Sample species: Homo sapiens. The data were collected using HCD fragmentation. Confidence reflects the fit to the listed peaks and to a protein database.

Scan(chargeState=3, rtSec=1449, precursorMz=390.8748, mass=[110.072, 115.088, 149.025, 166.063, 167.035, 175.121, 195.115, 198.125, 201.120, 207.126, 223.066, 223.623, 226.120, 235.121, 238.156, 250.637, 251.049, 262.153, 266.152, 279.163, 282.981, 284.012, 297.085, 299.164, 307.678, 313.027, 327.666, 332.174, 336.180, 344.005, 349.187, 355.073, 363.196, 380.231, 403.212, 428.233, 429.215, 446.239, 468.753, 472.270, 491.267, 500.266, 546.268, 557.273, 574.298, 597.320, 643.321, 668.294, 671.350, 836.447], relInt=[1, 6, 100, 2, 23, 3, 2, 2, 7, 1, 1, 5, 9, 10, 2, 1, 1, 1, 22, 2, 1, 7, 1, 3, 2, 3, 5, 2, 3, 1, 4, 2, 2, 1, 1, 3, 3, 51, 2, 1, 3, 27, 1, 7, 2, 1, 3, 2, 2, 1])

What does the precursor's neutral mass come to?
The expression (m/z − 1.00728) × 3 evaluates to 1169.603 Da.

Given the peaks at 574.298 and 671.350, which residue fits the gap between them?
Measured gap 97.052 versus residue mass 97.053: a match to proline (P).

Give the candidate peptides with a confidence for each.
PHPPAPQPSSR (prob. 0.99)

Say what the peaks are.
- 110.072: imm H
- 175.121: y1
- 195.115: int PP
- 198.125: int PQ-CO
- 207.126: a2
- 223.623: y4++
- 226.120: int PQ
- 235.121: b2
- 250.637: b5++
- 262.153: y2
- 266.152: int PPA
- 299.164: b6++
- 327.666: y6-NH3++
- 332.174: b3
- 336.180: y6++
- 349.187: y3
- 363.196: b7++
- 403.212: int HPPA
- 428.233: y4-H2O
- 429.215: y4-NH3
- 446.239: y4
- 468.753: y9++
- 472.270: a5
- 491.267: int PPAPQ
- 500.266: b5
- 557.273: y5-NH3
- 574.298: y5
- 597.320: b6
- 671.350: y6

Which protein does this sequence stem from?
Ankyrin repeat and SOCS box protein 2 (ASB2, Q96Q27), residues 514 to 524.

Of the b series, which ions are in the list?
b2, b3, b5, b6 and b7.

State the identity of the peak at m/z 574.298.
Identity of m/z 574.298: y5 - the last 5 residues (QPSSR), charge 1+.

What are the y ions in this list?
y1, y2, y3, y4, y5, y6 and y9.